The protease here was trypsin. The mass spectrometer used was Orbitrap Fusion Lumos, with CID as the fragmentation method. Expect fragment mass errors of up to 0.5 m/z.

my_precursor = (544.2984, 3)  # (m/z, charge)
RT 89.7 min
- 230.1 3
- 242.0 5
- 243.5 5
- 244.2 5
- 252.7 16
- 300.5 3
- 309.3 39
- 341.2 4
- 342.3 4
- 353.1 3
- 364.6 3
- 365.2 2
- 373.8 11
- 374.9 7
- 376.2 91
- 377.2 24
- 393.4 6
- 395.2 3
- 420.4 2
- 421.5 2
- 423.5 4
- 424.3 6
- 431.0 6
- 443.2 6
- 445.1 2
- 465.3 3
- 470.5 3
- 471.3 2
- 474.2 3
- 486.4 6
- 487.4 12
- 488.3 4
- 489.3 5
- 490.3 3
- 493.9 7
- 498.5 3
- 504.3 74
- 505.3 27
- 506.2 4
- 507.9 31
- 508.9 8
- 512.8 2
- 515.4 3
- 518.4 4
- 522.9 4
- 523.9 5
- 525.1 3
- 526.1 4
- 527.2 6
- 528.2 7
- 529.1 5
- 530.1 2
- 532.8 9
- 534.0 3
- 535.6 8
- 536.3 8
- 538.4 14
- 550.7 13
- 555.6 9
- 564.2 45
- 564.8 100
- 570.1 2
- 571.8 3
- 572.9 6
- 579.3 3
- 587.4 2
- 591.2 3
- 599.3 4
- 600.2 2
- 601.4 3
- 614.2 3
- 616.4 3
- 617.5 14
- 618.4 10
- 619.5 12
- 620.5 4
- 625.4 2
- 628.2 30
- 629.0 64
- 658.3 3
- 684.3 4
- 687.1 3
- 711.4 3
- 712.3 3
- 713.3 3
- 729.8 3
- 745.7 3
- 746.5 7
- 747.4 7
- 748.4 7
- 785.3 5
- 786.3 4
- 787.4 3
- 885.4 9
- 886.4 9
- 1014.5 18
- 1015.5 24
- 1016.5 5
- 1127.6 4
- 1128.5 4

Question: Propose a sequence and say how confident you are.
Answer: GIHYWEVELQK[TMT6plex]
Probability correct: 0.99
Not ruled out: none found

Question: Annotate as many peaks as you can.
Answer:
252.7  y2^2+
309.3  y3^2+
373.8  y4^2+
376.2  y1
377.2  y1 13C
504.3  y2
505.3  y2 13C
507.9  b8^2+
538.4  precursor-H2O^3+
564.2  b9^2+
599.3  y3-H2O
617.5  y3
619.5  b10-H2O^2+
628.2  b10^2+
746.5  y4
885.4  b7
1014.5  b8
1127.6  b9

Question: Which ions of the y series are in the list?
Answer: y1, y2, y3 and y4.

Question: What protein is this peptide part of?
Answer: E3 ubiquitin/ISG15 ligase TRIM25 (TRIM25, Q14258), residues 510 to 520.